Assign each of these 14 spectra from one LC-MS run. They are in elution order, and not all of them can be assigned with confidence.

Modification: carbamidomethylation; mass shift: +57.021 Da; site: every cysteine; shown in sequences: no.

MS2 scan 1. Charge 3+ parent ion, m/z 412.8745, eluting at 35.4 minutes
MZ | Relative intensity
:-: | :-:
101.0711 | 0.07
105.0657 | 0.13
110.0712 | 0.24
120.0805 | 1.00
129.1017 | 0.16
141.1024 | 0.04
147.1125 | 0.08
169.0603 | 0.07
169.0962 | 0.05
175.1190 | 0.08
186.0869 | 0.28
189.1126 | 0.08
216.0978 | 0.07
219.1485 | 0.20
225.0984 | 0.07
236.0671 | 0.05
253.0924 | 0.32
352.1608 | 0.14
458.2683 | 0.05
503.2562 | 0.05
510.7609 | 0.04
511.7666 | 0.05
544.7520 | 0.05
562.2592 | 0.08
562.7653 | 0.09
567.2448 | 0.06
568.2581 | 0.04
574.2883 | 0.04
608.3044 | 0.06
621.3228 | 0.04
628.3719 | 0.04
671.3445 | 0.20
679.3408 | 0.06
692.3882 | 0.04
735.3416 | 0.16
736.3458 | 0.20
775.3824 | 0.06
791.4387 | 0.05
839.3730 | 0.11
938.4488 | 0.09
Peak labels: 101.0711 -> imm Q | 129.1017 -> y1-H2O | 147.1125 -> y1 | 562.2592 -> y10 2+ | 562.7653 -> y10 2+ isotope | 608.3044 -> y5 | 679.3408 -> y6 | 839.3730 -> y7 | 938.4488 -> y8
Shortlist:
#1 IGQVCADAM[+15.9949]KK	90%

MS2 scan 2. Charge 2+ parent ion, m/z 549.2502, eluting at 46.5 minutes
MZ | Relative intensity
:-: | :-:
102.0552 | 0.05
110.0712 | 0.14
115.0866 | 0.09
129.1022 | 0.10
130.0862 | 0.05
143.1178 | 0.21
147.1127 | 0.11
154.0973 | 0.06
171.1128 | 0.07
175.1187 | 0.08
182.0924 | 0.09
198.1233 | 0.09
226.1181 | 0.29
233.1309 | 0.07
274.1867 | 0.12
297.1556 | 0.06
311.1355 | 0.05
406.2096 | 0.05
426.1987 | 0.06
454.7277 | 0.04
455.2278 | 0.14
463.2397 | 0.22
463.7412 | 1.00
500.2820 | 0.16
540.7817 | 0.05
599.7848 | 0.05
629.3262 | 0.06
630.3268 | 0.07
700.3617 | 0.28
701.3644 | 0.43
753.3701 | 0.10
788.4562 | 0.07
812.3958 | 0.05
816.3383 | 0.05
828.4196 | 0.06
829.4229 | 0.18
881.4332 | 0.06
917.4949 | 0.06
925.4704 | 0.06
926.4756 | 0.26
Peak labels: 102.0552 -> imm E | 129.1022 -> y1-H2O | 130.0862 -> y1-NH3 | 147.1127 -> y1 | 406.2096 -> y3 | 753.3701 -> y6
Shortlist:
#1 GSEALM[+15.9949]SVCK	90%
Probable second peptide in the scan: AVPQAEPEVR, charge 2, m/z 548.29; its peaks: 171.1128 -> b2 | 175.1187 -> y1 | 274.1867 -> y2 | 500.2820 -> y4 | 629.3262 -> y5 | 700.3617 -> y6 | 828.4196 -> y7 | 925.4704 -> y8

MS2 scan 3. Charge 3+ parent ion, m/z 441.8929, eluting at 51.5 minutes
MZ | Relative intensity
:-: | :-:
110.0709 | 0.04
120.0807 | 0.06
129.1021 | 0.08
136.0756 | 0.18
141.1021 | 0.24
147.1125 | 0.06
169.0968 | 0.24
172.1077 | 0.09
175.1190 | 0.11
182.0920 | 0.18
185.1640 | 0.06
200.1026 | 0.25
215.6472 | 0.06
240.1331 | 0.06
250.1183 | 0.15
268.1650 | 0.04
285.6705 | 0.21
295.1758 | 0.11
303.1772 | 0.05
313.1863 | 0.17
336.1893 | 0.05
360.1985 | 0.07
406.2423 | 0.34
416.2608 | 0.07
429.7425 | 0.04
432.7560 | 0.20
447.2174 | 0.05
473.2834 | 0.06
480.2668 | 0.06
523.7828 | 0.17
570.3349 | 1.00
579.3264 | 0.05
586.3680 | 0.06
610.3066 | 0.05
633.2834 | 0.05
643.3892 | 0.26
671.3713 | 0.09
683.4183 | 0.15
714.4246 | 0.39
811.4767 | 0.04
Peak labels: 136.0756 -> imm Y | 175.1190 -> y1 | 215.6472 -> y3 2+ | 250.1183 -> a2 | 429.7425 -> y7 2+ | 480.2668 -> y8 2+ | 523.7828 -> y9 2+ | 633.2834 -> b6-NH3
Shortlist:
#1 NYSTALEDVRR	90%
Probable second peptide in the scan: APAGGLIGAR, charge 2, m/z 441.76; its peaks: 169.0968 -> b2 | 240.1331 -> b3 | 303.1772 -> y3 | 416.2608 -> y4 | 586.3680 -> y6 | 643.3892 -> y7 | 714.4246 -> y8 | 811.4767 -> y9

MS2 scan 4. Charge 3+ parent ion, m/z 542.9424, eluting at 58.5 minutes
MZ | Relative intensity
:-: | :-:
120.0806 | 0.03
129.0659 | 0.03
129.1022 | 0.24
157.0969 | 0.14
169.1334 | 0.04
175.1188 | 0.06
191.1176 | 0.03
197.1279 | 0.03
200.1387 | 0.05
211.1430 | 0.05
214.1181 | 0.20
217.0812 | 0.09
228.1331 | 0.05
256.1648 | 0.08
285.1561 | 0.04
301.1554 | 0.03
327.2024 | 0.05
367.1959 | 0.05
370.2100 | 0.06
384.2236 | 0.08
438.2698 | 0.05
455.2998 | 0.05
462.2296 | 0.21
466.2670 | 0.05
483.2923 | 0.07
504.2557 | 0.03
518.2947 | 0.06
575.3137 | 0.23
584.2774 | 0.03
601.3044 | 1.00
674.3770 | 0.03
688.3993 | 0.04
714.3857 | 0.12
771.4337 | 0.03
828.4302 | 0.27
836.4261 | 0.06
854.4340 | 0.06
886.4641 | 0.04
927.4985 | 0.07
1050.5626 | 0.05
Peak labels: 120.0806 -> imm F | 175.1188 -> y1 | 217.0812 -> a2 | 518.2947 -> y4 | 688.3993 -> y6
Shortlist:
#1 DEPHKFNAGLTLER	60%
#2 something else	40%
Probable second peptide in the scan: GVVNLPNGTGR, charge 2, m/z 542.30; its peaks: 157.0969 -> b2 | 256.1648 -> b3 | 370.2100 -> b4 | 483.2923 -> b5 | 504.2557 -> y5 | 601.3044 -> y6 | 714.3857 -> y7 | 828.4302 -> y8 | 927.4985 -> y9

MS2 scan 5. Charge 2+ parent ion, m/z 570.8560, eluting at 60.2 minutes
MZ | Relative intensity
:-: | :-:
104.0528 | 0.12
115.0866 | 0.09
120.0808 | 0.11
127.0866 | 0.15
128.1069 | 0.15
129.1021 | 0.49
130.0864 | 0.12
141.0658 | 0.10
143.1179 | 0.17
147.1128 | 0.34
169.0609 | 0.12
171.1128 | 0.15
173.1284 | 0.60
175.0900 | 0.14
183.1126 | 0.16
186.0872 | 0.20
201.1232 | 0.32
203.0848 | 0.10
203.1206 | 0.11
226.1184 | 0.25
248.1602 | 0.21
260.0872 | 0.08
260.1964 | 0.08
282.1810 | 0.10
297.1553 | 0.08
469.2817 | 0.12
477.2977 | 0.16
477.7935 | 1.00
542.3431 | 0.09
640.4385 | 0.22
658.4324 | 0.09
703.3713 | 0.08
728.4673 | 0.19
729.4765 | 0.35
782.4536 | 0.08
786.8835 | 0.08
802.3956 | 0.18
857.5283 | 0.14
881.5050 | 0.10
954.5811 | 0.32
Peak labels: 129.1021 -> y1-H2O | 130.0864 -> y1-NH3 | 147.1128 -> y1 | 260.0872 -> b3 | 260.1964 -> y2 | 542.3431 -> y10 2+ | 640.4385 -> y6 | 881.5050 -> b9
Shortlist:
#1 GSDLKPAIVIK	90%

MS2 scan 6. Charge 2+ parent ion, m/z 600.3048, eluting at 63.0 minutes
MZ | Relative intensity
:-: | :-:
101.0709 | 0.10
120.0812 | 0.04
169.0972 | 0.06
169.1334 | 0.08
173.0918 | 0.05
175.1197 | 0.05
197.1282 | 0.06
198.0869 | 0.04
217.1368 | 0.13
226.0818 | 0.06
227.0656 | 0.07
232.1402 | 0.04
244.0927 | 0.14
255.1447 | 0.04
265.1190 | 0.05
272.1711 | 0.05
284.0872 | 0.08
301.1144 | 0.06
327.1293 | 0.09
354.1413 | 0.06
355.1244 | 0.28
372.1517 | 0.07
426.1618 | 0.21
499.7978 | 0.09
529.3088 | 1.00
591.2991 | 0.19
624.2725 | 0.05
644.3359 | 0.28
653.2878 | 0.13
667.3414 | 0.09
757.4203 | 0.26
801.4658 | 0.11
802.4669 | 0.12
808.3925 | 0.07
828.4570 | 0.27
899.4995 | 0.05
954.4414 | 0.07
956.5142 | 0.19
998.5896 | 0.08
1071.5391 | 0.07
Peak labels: 101.0709 -> a1 | 175.1197 -> y1 | 226.0818 -> b2-H2O | 227.0656 -> b2-NH3 | 232.1402 -> y2 | 244.0927 -> b2 | 284.0872 -> b3-NH3 | 301.1144 -> b3 | 354.1413 -> b4-H2O | 355.1244 -> b4-NH3 | 372.1517 -> b4 | 426.1618 -> b5-NH3 | 529.3088 -> y5 | 591.2991 -> precursor-H2O 2+ | 644.3359 -> y6 | 653.2878 -> b7-H2O | 757.4203 -> y7 | 828.4570 -> y8 | 899.4995 -> y9 | 956.5142 -> y10 | 1071.5391 -> y11
Shortlist:
#1 QDGAALDPSLGR	99%

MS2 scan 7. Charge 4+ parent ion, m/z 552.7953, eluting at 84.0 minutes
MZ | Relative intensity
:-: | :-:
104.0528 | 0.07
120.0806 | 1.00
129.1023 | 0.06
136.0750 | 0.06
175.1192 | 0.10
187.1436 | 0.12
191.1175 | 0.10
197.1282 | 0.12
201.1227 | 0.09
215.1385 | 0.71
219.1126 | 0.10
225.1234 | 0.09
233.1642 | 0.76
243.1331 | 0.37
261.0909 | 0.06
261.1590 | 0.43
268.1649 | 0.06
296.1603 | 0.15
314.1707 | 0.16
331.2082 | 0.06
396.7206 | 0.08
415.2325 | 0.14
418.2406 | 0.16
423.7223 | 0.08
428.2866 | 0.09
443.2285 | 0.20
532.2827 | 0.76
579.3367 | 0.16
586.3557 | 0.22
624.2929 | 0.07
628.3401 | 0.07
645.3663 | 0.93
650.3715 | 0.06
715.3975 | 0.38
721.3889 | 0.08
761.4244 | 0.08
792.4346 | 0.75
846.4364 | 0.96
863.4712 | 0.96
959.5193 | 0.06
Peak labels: 175.1192 -> y1 | 396.7206 -> y8 2+ | 579.3367 -> y5 | 650.3715 -> y6 | 715.3975 -> b7 | 792.4346 -> y8
Shortlist:
#1 ADLSSLKDLGTVSEAAAPAHVR	60%
#2 something else	40%
Probable second peptide in the scan: ELAFLNSGVR, charge 2, m/z 553.30; its peaks: 243.1331 -> b2 | 314.1707 -> b3 | 331.2082 -> y3 | 418.2406 -> y4 | 532.2827 -> y5 | 645.3663 -> y6 | 863.4712 -> y8

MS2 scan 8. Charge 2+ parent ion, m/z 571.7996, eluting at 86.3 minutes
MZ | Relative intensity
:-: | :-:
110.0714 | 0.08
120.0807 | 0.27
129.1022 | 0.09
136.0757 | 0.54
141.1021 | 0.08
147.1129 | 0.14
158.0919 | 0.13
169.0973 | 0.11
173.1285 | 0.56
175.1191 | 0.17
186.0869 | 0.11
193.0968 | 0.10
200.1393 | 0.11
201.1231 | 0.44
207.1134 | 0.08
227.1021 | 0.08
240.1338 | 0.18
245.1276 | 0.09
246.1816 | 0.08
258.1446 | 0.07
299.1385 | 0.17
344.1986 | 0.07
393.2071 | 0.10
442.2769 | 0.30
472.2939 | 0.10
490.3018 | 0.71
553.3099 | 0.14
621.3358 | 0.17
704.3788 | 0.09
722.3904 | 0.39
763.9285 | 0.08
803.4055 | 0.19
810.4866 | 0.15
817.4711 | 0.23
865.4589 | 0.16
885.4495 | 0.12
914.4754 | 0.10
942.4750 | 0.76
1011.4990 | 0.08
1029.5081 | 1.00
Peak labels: 120.0807 -> imm F | 129.1022 -> y1-H2O | 136.0757 -> imm Y | 147.1129 -> y1 | 173.1285 -> a2 | 201.1231 -> b2 | 240.1338 -> b3-H2O | 245.1276 -> int PF | 246.1816 -> y2 | 258.1446 -> b3 | 344.1986 -> int PFV | 472.2939 -> y4-H2O | 490.3018 -> y4 | 704.3788 -> y6-H2O | 722.3904 -> y6 | 885.4495 -> y7 | 942.4750 -> y8 | 1011.4990 -> y9-H2O | 1029.5081 -> y9
Shortlist:
#1 ISGYTMPFVK	99%

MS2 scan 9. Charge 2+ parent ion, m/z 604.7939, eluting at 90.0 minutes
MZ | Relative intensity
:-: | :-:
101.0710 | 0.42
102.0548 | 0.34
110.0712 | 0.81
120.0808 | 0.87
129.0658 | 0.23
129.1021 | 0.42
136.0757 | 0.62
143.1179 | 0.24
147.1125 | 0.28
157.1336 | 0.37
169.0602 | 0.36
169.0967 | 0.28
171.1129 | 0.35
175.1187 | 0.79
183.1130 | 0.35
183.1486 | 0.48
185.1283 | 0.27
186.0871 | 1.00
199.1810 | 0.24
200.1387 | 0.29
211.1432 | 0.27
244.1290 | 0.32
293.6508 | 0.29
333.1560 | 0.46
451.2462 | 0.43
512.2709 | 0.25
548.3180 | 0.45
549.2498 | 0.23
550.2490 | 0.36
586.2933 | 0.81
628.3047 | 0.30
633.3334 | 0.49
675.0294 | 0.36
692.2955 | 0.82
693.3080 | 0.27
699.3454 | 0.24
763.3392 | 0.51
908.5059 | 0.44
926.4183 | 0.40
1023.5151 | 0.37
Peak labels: 101.0710 -> imm Q | 120.0808 -> imm F | 129.1021 -> y1-H2O | 147.1125 -> y1 | 169.0602 -> b2-NH3 | 186.0871 -> b2 | 333.1560 -> b3 | 628.3047 -> y5-CH4SO | 692.2955 -> y5 | 699.3454 -> y6-CH4SO | 763.3392 -> y6 | 1023.5151 -> y8
Shortlist:
#1 GQFLAPWDM[+15.9949]K	98%

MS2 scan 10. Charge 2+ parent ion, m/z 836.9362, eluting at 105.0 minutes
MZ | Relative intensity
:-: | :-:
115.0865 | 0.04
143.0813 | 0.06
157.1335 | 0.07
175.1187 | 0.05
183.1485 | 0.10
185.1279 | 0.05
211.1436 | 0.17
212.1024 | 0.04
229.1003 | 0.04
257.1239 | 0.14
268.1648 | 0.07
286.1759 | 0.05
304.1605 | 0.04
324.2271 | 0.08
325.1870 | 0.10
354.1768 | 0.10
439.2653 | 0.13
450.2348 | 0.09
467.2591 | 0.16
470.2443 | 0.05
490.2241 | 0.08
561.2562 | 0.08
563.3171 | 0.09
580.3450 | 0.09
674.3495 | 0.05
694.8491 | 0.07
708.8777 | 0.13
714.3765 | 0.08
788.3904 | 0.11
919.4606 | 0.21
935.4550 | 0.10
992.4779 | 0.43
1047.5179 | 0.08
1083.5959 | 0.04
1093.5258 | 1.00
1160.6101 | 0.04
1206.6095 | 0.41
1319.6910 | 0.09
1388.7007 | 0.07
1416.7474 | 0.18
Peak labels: 115.0865 -> a2 | 143.0813 -> b2 | 157.1335 -> int LA-CO | 175.1187 -> y1 | 183.1485 -> int PL-CO | 185.1279 -> int LA | 211.1436 -> int PL | 212.1024 -> int NP | 257.1239 -> b3 | 304.1605 -> y2 | 324.2271 -> int PLI | 325.1870 -> int NPL | 354.1768 -> b4 | 439.2653 -> a5 | 450.2348 -> b5-NH3 | 467.2591 -> b5 | 490.2241 -> y4 | 561.2562 -> y5 | 563.3171 -> b6-NH3 | 580.3450 -> b6 | 674.3495 -> y6 | 708.8777 -> y13 2+ | 788.3904 -> y7 | 935.4550 -> y8 | 992.4779 -> y9 | 1093.5258 -> y10 | 1206.6095 -> y11 | 1319.6910 -> y12 | 1416.7474 -> y13
Shortlist:
#1 AANPLITGFNLAGEER	99%

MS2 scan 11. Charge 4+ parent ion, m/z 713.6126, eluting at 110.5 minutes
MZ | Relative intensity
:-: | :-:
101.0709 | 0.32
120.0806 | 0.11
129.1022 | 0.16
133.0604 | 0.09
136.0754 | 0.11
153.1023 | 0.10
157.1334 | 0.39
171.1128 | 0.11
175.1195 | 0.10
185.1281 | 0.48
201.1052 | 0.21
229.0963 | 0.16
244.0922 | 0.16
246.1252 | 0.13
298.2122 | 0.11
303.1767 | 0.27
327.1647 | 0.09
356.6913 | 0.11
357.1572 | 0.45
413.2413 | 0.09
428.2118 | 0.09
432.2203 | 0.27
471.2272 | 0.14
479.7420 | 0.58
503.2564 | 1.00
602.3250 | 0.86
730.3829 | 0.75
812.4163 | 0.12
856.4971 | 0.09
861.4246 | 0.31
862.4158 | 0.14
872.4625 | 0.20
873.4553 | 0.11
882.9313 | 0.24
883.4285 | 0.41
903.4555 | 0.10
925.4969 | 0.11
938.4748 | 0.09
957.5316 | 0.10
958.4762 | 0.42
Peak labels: 101.0709 -> imm Q | 157.1334 -> a2 | 171.1128 -> int VA | 175.1195 -> y1 | 185.1281 -> b2 | 244.0922 -> int DQ | 298.2122 -> b3 | 303.1767 -> y2 | 356.6913 -> y6-H2O 2+ | 357.1572 -> int PMQ | 413.2413 -> b4 | 428.2118 -> int QVAE | 432.2203 -> y3 | 471.2272 -> y8-NH3 2+ | 479.7420 -> y8 2+ | 503.2564 -> y4 | 602.3250 -> y5 | 730.3829 -> y6 | 812.4163 -> b8 | 861.4246 -> y7 | 903.4555 -> b17-NH3 2+ | 925.4969 -> b9 | 938.4748 -> b18-H2O 2+ | 958.4762 -> y8
Shortlist:
#1 ALIDQGVDILTQHTDTTAPMQVAEQR	99%

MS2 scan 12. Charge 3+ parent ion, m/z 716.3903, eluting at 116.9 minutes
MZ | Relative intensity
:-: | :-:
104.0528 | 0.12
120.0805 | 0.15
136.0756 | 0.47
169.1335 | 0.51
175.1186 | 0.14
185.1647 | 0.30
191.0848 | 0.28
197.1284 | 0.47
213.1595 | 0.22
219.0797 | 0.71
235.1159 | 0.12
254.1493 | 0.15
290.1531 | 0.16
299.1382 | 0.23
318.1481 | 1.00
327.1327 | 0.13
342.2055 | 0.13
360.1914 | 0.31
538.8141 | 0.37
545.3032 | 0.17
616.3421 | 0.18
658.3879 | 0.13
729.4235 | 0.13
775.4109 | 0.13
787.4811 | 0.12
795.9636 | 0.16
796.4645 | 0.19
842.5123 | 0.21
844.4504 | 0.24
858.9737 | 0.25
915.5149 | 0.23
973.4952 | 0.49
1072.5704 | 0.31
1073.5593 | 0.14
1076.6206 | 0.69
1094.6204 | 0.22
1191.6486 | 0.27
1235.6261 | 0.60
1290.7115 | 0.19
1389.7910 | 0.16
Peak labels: 104.0528 -> imm M | 175.1186 -> y1 | 185.1647 -> int VI-CO | 191.0848 -> a2 | 213.1595 -> int VI | 219.0797 -> b2 | 254.1493 -> b3-CH4SO | 290.1531 -> a3 | 318.1481 -> b3 | 538.8141 -> y10 2+ | 545.3032 -> y5 | 658.3879 -> y6 | 842.5123 -> y8 | 858.9737 -> y17 2+ | 915.5149 -> y18 2+ | 1076.6206 -> y10 | 1191.6486 -> y11 | 1290.7115 -> y12 | 1389.7910 -> y13
Shortlist:
#1 M[+15.9949]AVIGNGVVVDPHALIAEIGR	98%

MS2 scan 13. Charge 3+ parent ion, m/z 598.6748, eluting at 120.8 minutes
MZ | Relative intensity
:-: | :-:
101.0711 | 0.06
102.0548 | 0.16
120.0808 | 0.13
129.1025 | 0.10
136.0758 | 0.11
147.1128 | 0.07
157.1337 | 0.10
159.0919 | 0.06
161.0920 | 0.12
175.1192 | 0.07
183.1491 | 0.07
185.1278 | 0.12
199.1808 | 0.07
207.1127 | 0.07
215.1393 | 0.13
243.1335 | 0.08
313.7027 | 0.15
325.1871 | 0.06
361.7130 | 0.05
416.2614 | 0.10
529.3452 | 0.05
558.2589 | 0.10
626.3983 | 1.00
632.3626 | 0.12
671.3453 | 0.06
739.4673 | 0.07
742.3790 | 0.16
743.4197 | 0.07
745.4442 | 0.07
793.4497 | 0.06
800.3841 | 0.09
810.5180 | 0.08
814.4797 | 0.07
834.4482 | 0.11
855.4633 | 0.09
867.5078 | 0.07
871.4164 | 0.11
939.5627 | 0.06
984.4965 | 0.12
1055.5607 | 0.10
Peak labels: 101.0711 -> imm Q | 102.0548 -> imm E | 157.1337 -> a2 | 175.1192 -> y1 | 185.1278 -> b2 | 215.1393 -> int EI-CO | 243.1335 -> int EI | 313.7027 -> y5 2+ | 416.2614 -> y3 | 529.3452 -> y4 | 558.2589 -> int PIM[+15.9949]AE | 626.3983 -> y5 | 671.3453 -> int PIM[+15.9949]AEI | 742.3790 -> b7 | 810.5180 -> y7 | 855.4633 -> b8 | 939.5627 -> y8
Shortlist:
#1 IAPIM[+15.9949]AEIEALPLLQR	99%

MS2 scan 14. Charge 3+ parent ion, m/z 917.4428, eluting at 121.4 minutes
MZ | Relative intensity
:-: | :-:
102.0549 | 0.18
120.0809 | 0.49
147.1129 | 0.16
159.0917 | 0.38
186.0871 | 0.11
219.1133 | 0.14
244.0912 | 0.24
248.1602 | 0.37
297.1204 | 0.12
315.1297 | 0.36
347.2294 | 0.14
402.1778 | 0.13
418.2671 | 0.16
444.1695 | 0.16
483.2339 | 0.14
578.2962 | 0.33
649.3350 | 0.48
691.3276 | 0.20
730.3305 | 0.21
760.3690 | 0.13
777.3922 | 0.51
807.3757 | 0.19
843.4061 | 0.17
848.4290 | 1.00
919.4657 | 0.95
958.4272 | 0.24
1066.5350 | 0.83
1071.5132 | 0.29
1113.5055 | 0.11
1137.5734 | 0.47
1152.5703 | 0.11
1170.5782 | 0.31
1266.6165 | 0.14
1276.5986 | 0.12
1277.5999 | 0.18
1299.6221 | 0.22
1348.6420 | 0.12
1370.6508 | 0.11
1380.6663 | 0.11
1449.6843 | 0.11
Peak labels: 102.0549 -> imm E | 120.0809 -> imm F | 147.1129 -> y1 | 159.0917 -> imm W | 186.0871 -> int AN | 219.1133 -> int AF | 244.0912 -> int NE | 248.1602 -> y2 | 297.1204 -> int EAN-H2O | 315.1297 -> int EAN | 347.2294 -> y3 | 402.1778 -> b4 | 418.2671 -> y4 | 444.1695 -> int EANE | 483.2339 -> b5-H2O | 578.2962 -> y5 | 649.3350 -> y6 | 760.3690 -> y7-NH3 | 777.3922 -> y7 | 843.4061 -> b8 | 848.4290 -> y8 | 919.4657 -> y9 | 958.4272 -> b9 | 1066.5350 -> y10 | 1071.5132 -> b10 | 1137.5734 -> y11 | 1152.5703 -> b11-H2O | 1170.5782 -> b11 | 1266.6165 -> y12 | 1299.6221 -> b12 | 1370.6508 -> b13 | 1380.6663 -> y13
Shortlist:
#1 AGWSVNDLDLVEANEAFAAQACAVTK	99%

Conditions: Proteins were digested with trypsin. The spectra come from Orbitrap Exploris 480, and fragmentation was by HCD.